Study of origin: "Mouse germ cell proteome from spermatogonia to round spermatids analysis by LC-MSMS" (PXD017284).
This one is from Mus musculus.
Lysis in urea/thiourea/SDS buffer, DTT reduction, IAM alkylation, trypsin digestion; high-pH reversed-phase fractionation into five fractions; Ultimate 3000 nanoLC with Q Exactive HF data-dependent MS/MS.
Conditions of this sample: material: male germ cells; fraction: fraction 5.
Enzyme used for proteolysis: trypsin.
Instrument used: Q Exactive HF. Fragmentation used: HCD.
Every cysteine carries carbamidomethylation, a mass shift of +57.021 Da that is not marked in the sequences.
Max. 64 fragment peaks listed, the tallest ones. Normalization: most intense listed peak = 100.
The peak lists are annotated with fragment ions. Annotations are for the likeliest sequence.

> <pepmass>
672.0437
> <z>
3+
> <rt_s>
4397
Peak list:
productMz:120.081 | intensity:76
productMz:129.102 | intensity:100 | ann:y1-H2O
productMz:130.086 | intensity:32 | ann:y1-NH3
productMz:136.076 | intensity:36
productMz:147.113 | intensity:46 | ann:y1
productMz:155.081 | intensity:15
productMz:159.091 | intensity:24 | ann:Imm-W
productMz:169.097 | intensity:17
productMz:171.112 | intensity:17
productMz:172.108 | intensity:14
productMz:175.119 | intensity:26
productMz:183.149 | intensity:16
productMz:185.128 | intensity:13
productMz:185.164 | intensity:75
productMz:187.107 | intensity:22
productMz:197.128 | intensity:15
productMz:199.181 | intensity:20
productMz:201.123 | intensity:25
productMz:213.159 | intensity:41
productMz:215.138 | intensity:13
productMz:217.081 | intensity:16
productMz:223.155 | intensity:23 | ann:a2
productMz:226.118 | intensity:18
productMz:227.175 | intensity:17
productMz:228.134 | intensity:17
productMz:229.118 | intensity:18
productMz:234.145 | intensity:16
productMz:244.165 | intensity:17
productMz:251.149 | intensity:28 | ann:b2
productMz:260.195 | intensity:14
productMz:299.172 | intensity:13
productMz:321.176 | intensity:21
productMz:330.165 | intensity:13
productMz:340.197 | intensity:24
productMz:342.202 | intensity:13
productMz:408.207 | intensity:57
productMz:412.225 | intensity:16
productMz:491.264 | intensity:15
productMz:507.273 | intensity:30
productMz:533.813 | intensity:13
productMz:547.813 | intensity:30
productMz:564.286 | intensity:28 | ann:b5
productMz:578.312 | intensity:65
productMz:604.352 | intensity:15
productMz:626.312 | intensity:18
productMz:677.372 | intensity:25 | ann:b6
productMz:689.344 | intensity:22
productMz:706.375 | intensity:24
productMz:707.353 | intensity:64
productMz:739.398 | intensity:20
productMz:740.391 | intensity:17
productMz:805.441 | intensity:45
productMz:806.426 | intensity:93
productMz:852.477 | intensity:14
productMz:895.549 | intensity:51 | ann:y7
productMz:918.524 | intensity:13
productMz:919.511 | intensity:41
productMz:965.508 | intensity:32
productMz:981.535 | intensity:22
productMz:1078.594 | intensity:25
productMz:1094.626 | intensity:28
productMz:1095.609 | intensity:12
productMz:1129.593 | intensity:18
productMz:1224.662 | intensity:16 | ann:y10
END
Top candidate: HLAQNLIDDVPVRPLWK (90%)
Mods: none
Matched intensity: 21%
Bonds covered: 6 of 16
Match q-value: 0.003
Protein: Transient receptor potential cation channel subfamily M member 7 (Trpm7, Q923J1)
Species: Mus musculus
Observed mass: 2013.109 Da
Order taken from the database: H1-L2, A3-N5, D8-V10, P11-W16